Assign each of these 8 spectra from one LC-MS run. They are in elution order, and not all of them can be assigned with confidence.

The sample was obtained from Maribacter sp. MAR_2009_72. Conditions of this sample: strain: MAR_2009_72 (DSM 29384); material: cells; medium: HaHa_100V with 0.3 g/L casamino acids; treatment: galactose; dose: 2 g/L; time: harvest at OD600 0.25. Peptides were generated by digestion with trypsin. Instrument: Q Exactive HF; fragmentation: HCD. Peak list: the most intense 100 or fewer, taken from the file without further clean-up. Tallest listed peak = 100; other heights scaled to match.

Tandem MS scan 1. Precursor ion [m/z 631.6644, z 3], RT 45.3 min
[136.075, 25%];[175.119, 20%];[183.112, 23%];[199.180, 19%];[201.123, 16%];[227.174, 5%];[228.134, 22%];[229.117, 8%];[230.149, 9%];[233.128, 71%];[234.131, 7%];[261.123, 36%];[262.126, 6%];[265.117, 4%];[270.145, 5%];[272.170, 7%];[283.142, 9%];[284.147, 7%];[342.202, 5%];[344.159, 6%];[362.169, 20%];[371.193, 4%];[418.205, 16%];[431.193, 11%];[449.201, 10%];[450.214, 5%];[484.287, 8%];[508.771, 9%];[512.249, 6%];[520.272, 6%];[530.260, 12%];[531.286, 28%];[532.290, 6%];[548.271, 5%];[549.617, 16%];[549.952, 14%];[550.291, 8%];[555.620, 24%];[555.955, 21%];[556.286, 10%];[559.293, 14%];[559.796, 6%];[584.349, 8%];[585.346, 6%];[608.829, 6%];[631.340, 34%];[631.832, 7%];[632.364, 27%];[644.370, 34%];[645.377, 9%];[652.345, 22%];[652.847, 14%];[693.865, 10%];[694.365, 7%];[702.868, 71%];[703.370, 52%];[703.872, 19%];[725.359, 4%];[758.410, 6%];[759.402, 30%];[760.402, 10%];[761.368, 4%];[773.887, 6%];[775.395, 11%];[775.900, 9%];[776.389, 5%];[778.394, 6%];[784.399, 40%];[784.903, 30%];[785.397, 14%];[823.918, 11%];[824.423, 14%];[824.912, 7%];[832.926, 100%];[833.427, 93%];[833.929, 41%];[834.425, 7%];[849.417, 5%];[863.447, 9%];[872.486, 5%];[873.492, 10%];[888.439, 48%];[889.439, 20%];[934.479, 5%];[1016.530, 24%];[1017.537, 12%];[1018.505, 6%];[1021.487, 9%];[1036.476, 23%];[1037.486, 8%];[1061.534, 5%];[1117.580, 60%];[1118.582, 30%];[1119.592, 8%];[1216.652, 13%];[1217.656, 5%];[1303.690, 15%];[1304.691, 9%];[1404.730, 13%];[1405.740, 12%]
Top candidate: GAVPYTSVTKEDILNER with an M+1 precursor
Conf.: 99%
Modifications: none | Matched intensity: 80% | Neutral mass: 1891.971 Da (M+1 peak) | Stretches of unproven order: G1-V3, N15-E16
Assignments: Y immonium = 136.08, y1 = 175.12, VT-H2O internal = 183.11, IL-CO internal = 199.18, VT internal = 201.12, IL internal = 227.17, b3 = 228.13, DI internal = 229.12, TK internal = 230.15, PY-CO internal = 233.13, PY-CO internal 13C = 234.13, PY internal = 261.12, PY internal 13C = 262.13, YT internal = 265.12, DIL internal = 342.20, PYT-H2O internal = 344.16, PYT internal = 362.17, y6-H2O++ = 371.19, y3 = 418.21, PYTS internal = 449.20, y8++ = 508.77, y4 = 531.29, y4 13C = 532.29, PYTSV internal = 548.27, y14+++ = 555.62, y14+++ 13C = 555.96, y14+++ 13C2 = 556.29, y9++ = 559.29, y9++ 13C = 559.80, y10++ = 608.83, y5 = 644.37, y5 13C = 645.38, y11++ = 652.35, y11++ 13C = 652.85, y12-H2O++ = 693.87, y12-H2O++ 13C = 694.37, y12++ = 702.87, y12++ 13C = 703.37, y12++ 13C2 = 703.87, y6 = 759.40, y6 13C = 760.40, b8 = 775.40, y13++ = 784.40, y13++ 13C = 784.90, y14-H2O++ = 823.92, y14-H2O++ 13C = 824.42, y14++ = 832.93, y14++ 13C = 833.43, y14++ 13C2 = 833.93, y14++ 13C3 = 834.43, y7 = 888.44, y7 13C = 889.44, y8 = 1016.53, y8 13C = 1017.54, y9 = 1117.58, y9 13C = 1118.58, y9 13C2 = 1119.59, y10 = 1216.65, y10 13C = 1217.66, y11 = 1303.69, y11 13C = 1304.69, y12 = 1404.73, y12 13C = 1405.74

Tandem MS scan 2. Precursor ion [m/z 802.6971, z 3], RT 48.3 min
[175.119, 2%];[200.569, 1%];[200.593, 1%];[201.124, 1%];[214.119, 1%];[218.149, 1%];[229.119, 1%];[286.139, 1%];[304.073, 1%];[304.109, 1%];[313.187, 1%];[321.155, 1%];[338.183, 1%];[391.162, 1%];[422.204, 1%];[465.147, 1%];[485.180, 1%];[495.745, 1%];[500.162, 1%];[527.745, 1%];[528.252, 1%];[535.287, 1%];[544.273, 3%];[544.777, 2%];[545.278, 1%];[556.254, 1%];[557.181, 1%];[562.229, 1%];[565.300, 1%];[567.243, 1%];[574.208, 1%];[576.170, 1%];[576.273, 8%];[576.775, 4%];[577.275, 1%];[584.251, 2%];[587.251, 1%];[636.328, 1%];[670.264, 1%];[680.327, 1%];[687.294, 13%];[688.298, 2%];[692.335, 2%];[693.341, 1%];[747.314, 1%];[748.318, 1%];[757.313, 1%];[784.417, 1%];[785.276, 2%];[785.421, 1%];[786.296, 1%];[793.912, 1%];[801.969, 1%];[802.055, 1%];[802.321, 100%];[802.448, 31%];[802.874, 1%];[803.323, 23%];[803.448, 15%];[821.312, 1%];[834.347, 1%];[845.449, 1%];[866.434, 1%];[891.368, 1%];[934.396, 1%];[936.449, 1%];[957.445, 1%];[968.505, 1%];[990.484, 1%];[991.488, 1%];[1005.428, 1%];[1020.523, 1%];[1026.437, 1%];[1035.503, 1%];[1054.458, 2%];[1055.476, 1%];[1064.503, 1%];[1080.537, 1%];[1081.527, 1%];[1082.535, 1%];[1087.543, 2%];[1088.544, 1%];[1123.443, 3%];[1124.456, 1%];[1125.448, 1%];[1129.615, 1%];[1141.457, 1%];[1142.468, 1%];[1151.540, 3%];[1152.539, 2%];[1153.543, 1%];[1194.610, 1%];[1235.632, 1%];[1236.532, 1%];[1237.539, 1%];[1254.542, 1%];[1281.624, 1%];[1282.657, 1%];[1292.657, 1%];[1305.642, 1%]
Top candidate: MDTHVYSGYSIPPNYDSM[+15.9949]IAK with an M+1 precursor
Conf.: 99%
Modifications: oxidation on M18 | Matched intensity: 17% | Neutral mass: 2405.069 Da (M+1 peak) | Stretches of unproven order: M1-H4, Y9-S10, S17-I19, A20-K21
Assignments: y2-NH3 = 201.12, y2 = 218.15, THV internal = 338.18, y7++ = 422.20, b4 = 485.18, y9-CH4SO++ = 495.75, y9++ = 527.75, y9++ 13C = 528.25, y10-CH4SO++ = 544.27, y10-CH4SO++ 13C = 544.78, y10-CH4SO++ 13C2 = 545.28, a5 = 556.25, b10-H2O++ = 562.23, y5 = 565.30, y10++ = 576.27, y10++ 13C = 576.78, y10++ 13C2 = 577.28, b5 = 584.25, y6 = 680.33, b6 = 747.31, b6 13C = 748.32, b7 = 834.35, b8 = 891.37, y8 = 957.45, y9-CH4SO = 990.48, y9-CH4SO 13C = 991.49, y10-CH4SO = 1087.54, y10-CH4SO 13C = 1088.54, b10-H2O = 1123.44, b10-H2O 13C = 1124.46, b10 = 1141.46, b10 13C = 1142.47, y10 = 1151.54, y10 13C = 1152.54, y10 13C2 = 1153.54, b11-H2O = 1236.53, b11-H2O 13C = 1237.54, b11 = 1254.54

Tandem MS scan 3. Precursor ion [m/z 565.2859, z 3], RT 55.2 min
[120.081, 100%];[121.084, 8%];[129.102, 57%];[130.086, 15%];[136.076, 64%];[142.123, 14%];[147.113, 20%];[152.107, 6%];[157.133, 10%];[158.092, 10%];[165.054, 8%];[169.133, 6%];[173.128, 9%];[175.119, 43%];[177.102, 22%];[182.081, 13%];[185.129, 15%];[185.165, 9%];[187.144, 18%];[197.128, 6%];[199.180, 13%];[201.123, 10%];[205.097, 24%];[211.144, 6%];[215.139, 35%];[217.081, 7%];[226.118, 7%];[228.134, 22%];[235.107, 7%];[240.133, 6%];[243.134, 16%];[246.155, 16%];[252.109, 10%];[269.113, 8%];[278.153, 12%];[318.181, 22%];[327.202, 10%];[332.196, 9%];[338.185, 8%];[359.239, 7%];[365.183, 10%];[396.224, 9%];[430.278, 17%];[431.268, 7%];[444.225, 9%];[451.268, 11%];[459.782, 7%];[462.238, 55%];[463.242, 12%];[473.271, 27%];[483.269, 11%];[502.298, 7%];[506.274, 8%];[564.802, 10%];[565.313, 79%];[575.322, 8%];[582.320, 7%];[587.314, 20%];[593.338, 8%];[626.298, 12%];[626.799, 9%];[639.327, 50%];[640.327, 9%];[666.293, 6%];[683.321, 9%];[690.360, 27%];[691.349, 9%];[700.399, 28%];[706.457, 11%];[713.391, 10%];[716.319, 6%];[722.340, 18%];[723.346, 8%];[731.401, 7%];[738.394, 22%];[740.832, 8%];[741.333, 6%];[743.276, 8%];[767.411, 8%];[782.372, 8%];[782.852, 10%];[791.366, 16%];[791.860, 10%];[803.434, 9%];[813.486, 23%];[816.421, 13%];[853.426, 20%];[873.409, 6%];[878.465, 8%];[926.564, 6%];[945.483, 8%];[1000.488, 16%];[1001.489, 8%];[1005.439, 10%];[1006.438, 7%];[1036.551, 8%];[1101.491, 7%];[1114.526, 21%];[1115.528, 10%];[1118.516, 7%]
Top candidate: KHFGDMVFDTVIQR with an M+1 precursor
Conf.: 80%
Neutral mass: 1692.836 Da (M+1 peak)
Assignments: F immonium = 120.08, F immonium 13C = 121.08, y1-NH3 = 158.09, y1 = 175.12, y6-H2O = 713.39, b6 = 716.32, y6 = 731.40, y7 = 878.47

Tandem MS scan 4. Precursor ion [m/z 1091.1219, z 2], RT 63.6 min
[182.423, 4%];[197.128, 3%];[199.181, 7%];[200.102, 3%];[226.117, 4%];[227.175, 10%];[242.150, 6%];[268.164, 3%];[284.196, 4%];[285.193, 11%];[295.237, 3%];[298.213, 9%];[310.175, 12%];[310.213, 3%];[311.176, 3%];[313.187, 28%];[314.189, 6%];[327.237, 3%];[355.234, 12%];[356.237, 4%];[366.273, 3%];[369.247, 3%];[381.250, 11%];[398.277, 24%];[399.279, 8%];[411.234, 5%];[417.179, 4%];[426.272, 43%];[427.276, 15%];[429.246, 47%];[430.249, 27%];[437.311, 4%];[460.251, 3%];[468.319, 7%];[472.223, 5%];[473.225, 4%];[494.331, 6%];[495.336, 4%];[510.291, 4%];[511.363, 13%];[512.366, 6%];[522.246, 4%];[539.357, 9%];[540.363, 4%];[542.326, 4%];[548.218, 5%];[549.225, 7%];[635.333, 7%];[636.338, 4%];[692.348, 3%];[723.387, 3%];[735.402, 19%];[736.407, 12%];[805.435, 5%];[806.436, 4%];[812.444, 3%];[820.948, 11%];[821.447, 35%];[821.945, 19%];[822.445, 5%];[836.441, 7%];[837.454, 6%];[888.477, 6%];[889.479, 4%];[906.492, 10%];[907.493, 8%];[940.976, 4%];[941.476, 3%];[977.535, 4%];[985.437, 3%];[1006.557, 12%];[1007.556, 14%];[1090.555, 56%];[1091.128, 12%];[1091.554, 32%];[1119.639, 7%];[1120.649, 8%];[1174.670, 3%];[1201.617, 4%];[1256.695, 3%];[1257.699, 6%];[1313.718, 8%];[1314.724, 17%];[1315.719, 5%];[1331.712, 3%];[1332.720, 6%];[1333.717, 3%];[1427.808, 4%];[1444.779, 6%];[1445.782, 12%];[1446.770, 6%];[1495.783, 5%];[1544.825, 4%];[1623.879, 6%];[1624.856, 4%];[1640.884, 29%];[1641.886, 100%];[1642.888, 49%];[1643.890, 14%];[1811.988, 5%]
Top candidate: ILAAGIPVMGHLGLTPQSIYK with an M+2 precursor
Conf.: 99%
Modifications: none | Matched intensity: 62% | Neutral mass: 2180.229 Da (M+2 peak) | Stretches of unproven order: P7-V8, G13-L14, P16-Q17, S18-I19, Y20-K21
Assignments: a2 = 199.18, AAG internal = 200.10, b2 = 227.18, AGI internal = 242.15, GIP internal = 268.16, LGL internal = 284.20, b3 = 298.21, y2 = 310.18, IPV internal = 310.21, y2 13C = 311.18, LAAG internal = 313.19, LAAG internal 13C = 314.19, b4 = 369.25, a5 = 398.28, a5 13C = 399.28, b5 = 426.27, b5 13C = 427.28, y4 = 510.29, a6 = 511.36, a6 13C = 512.37, PVMGH internal = 522.25, b6 = 539.36, b6 13C = 540.36, PVMGHL internal = 635.33, PVMGHL internal 13C = 636.34, y6 = 735.40, y6 13C = 736.41, y15-NH3++ = 812.44, y15++ = 820.95, y15++ 13C = 821.45, y15++ 13C2 = 821.95, y15++ 13C3 = 822.45, y7 = 836.44, y9 = 1006.56, y9 13C = 1007.56, y10 = 1119.64, y10 13C = 1120.65, y11 = 1256.70, y11 13C = 1257.70, y12 = 1313.72, y12 13C = 1314.72, y12 13C2 = 1315.72, y13 = 1444.78, y13 13C = 1445.78, y15-NH3 = 1623.88, y15 = 1640.88, y15 13C = 1641.89, y15 13C2 = 1642.89, y15 13C3 = 1643.89

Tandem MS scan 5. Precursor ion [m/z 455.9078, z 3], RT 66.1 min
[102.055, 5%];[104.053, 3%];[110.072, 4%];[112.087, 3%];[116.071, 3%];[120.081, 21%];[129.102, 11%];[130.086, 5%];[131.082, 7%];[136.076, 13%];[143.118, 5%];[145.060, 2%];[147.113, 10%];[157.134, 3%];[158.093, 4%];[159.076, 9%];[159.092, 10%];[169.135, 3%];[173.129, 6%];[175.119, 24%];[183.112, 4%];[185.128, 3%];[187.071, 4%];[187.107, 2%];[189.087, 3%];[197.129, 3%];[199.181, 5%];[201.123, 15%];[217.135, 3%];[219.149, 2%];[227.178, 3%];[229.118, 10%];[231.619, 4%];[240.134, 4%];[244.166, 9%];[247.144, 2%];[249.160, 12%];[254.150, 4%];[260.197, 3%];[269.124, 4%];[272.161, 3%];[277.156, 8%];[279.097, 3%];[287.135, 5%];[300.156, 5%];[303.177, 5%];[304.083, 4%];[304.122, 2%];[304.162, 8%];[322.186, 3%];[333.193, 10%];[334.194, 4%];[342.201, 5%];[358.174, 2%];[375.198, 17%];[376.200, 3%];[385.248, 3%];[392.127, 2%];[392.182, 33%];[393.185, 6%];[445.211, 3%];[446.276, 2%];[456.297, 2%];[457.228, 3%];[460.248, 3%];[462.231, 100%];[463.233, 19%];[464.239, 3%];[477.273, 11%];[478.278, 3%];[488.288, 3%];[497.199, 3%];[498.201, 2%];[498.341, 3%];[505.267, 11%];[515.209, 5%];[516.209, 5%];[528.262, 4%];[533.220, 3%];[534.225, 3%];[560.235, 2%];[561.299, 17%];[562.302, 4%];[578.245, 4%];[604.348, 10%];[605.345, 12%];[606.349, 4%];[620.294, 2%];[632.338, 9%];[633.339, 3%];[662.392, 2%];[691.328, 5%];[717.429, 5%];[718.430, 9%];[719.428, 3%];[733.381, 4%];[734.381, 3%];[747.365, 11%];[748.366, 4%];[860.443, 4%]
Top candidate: IYDIIDAVSAER with an M+1 precursor
Conf.: 99%
Modifications: none | Matched intensity: 62% | Neutral mass: 1364.702 Da (M+1 peak) | Stretches of unproven order: I1-Y2
Assignments: E immonium = 102.06, R-NH3 immonium = 112.09, SA-CO internal = 131.08, Y immonium = 136.08, y1-NH3 = 158.09, SA internal = 159.08, y1 = 175.12, DA internal = 187.07, VS internal = 187.11, II-CO internal = 199.18, DI-CO internal = 201.12, II internal = 227.18, DI internal = 229.12, y4++ = 231.62, a2 = 249.16, b2 = 277.16, YD internal = 279.10, y2-NH3 = 287.14, IDA internal = 300.16, y2 = 304.16, DII internal = 342.20, y3-NH3 = 358.17, y3 = 375.20, y3 13C = 376.20, b3 = 392.18, b3 13C = 393.19, y4-NH3 = 445.21, DIID internal = 457.23, y4 = 462.23, y4 13C = 463.23, y4 13C2 = 464.24, a4 = 477.27, a4 13C = 478.28, b4 = 505.27, y5 = 561.30, y5 13C = 562.30, y6 = 632.34, y6 13C = 633.34, b6 = 733.38, b6 13C = 734.38, y7 = 747.37, y7 13C = 748.37, y8 = 860.44

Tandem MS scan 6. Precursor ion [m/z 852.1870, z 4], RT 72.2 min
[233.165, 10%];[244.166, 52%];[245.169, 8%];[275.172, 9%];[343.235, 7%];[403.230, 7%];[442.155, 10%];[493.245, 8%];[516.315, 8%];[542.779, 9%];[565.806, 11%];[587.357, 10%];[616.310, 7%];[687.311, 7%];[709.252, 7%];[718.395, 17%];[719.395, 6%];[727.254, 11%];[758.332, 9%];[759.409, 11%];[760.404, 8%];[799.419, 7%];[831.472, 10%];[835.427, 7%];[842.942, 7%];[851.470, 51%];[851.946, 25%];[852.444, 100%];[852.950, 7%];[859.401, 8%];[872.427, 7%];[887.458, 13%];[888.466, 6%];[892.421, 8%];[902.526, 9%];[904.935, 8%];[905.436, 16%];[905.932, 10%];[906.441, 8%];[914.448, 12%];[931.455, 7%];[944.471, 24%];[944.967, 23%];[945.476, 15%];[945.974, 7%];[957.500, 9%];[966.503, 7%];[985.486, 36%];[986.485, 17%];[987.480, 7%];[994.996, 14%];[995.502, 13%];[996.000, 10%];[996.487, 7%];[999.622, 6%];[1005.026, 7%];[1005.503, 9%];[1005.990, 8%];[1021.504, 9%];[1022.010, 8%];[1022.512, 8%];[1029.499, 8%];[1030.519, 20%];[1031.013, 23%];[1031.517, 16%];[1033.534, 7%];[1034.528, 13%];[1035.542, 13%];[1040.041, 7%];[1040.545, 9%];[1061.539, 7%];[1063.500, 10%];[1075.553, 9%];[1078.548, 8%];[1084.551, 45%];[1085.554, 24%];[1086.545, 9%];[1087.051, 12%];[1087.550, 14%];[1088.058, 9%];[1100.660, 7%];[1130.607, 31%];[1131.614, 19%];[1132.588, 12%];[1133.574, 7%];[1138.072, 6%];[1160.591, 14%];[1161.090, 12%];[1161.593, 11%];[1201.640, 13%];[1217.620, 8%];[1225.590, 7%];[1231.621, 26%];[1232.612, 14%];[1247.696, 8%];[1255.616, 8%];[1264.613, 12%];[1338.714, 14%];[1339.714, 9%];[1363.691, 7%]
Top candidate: VLEDKDVDAVFIATPEHWHAPMAIMALQAGK with an M+2 precursor
Conf.: 99%
Modifications: none | Matched intensity: 44% | Neutral mass: 3404.719 Da (M+2 peak) | Stretches of unproven order: V1-E3, D4-V7, P15-W18, P21-A23, A29-K31
Assignments: y3 = 275.17, y4 = 403.23, b9++ = 493.25, y5 = 516.32, b10++ = 542.78, y11++ = 565.81, y6 = 587.36, b11++ = 616.31, y7 = 718.40, y7 13C = 719.40, b7 = 799.42, y8 = 831.47, b8 = 914.45, y17++ = 944.47, y17++ 13C = 944.97, y17++ 13C2 = 945.48, y17++ 13C3 = 945.97, b9 = 985.49, b9 13C = 986.49, b9 13C2 = 987.48, y18++ = 995.00, y18++ 13C = 995.50, y18++ 13C2 = 996.00, y28+++ = 1021.50, y19++ = 1030.52, y19++ 13C = 1031.01, y19++ 13C2 = 1031.52, y20-NH3++ = 1078.55, b10 = 1084.55, b10 13C = 1085.55, y11 = 1130.61, y11 13C = 1131.61, y21++ = 1160.59, y21++ 13C = 1161.09, y21++ 13C2 = 1161.59, y12 = 1201.64, b11 = 1231.62, y13 = 1338.71, y13 13C = 1339.71

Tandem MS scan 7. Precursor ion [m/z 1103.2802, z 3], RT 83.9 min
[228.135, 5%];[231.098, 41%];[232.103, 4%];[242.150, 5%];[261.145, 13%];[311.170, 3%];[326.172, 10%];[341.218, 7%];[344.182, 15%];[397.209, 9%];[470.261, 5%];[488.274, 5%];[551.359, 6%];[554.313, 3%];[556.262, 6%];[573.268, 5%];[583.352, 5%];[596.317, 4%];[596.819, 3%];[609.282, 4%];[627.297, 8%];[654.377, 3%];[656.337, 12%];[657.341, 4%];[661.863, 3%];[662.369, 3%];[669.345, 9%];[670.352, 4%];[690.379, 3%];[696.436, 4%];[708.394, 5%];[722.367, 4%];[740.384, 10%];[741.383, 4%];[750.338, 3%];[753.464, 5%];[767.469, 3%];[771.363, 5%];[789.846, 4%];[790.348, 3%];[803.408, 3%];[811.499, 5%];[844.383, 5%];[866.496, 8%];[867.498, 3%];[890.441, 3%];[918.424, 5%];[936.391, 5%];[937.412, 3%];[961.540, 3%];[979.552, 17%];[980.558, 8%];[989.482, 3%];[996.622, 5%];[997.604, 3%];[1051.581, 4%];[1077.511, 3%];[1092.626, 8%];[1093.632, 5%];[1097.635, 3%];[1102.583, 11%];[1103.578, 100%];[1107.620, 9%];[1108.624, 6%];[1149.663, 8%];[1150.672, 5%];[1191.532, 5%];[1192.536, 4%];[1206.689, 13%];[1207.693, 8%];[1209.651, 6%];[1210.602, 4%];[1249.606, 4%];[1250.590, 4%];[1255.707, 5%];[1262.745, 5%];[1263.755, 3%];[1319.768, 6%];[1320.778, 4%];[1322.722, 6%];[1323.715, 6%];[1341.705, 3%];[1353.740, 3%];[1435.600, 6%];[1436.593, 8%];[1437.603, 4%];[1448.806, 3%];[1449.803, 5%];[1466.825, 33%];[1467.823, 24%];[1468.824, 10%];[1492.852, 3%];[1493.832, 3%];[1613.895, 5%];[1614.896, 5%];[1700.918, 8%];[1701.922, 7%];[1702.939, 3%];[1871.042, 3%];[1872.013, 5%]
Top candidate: TEIPDIAPTISALLGISFPNGTTGKPIIQVLE with an M+2 precursor
Conf.: 99%
Modifications: none | Matched intensity: 43% | Neutral mass: 3306.819 Da (M+2 peak) | Stretches of unproven order: T1-E2, P4-D5, P8-I10, S11-A12, P19-N20, G21-T23, G24-K25, P26-I28, Q29-V30, L31-E32
Assignments: QV internal = 228.14, b2 = 231.10, b2 13C = 232.10, IQ internal = 242.15, y2 = 261.15, b3-H2O = 326.17, IQV internal = 341.22, b3 = 344.18, PDIA internal = 397.21, y4-H2O = 470.26, y4 = 488.27, PIIQV internal = 551.36, b5 = 556.26, y5-H2O = 583.35, b6 = 669.35, b6 13C = 670.35, y6-H2O = 696.44, b7-H2O = 722.37, b7 = 740.38, b7 13C = 741.38, y7 = 811.50, y9 = 996.62, b10 = 1051.58, b12 = 1209.65, y12 = 1255.71, b13 = 1322.72, b13 13C = 1323.72, y14-H2O = 1448.81, y14-NH3 = 1449.80, y14 = 1466.83, y14 13C = 1467.82, y14 13C2 = 1468.82, b15 = 1492.85, y15 = 1613.90, y15 13C = 1614.90, y16 = 1700.92, y16 13C = 1701.92, y16 13C2 = 1702.94, y18 = 1871.04

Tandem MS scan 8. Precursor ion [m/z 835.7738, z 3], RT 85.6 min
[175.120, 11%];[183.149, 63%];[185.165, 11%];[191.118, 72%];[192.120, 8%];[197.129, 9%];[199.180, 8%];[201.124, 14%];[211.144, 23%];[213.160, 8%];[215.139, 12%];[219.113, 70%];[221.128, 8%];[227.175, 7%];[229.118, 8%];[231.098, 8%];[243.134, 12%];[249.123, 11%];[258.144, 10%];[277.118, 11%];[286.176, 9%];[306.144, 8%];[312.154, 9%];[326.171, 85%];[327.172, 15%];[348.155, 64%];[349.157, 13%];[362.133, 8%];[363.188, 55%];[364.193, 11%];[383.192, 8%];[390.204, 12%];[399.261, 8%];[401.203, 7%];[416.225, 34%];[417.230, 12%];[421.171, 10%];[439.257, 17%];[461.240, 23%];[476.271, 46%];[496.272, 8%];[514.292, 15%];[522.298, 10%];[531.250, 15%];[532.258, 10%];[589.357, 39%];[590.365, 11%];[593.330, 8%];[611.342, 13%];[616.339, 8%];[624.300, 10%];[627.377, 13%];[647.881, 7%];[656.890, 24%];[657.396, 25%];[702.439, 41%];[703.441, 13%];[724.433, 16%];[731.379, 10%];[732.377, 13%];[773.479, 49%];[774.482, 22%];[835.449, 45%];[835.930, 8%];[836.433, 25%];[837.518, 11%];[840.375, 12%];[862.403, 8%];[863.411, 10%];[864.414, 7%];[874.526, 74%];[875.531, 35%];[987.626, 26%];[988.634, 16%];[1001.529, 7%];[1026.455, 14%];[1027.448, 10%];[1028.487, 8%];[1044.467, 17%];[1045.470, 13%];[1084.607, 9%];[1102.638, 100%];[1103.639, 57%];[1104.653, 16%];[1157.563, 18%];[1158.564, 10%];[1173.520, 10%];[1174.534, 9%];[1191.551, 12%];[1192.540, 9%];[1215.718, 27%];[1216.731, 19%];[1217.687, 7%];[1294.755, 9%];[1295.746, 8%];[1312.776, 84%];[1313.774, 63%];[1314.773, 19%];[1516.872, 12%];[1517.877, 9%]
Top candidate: AFELYDTFGFPIDLTALILSEK with an M+2 precursor
Conf.: 99%
Modifications: none | Matched intensity: 76% | Neutral mass: 2504.300 Da (M+2 peak) | Stretches of unproven order: A1-F2, D6-T7, D13-L14, S20-K22
Assignments: PI-CO internal = 183.15, a2 = 191.12, a2 13C = 192.12, LT-H2O internal = 197.13, LI-CO internal = 199.18, LS internal = 201.12, PI internal = 211.14, LT internal = 215.14, b2 = 219.11, TF-CO internal = 221.13, LI internal = 227.18, ID internal = 229.12, EL internal = 243.13, TF internal = 249.12, y2-H2O = 258.14, FE internal = 277.12, y5-H2O++ = 286.18, TFG internal = 306.14, PID internal = 326.17, PID internal 13C = 327.17, b3 = 348.16, b3 13C = 349.16, y3 = 363.19, y3 13C = 364.19, FEL internal = 390.20, LTAL internal = 399.26, DLTA internal = 401.20, DTFG internal = 421.17, PIDL internal = 439.26, b4 = 461.24, y4 = 476.27, y5 = 589.36, y5 13C = 590.37, PIDLTA internal = 611.34, b5 = 624.30, y12-H2O++ = 647.88, y12++ = 656.89, y12++ 13C = 657.40, y6 = 702.44, y6 13C = 703.44, y7 = 773.48, y7 13C = 774.48, b7 = 840.38, y8 = 874.53, y8 13C = 875.53, b9-H2O = 1026.46, b9 = 1044.47, b9 13C = 1045.47, y10 = 1102.64, y10 13C = 1103.64, b10-H2O = 1173.52, b10 = 1191.55, y11 = 1215.72, y11 13C = 1216.73, y12-H2O = 1294.76, y12 = 1312.78, y12 13C = 1313.77, y12 13C2 = 1314.77, y14 = 1516.87, y14 13C = 1517.88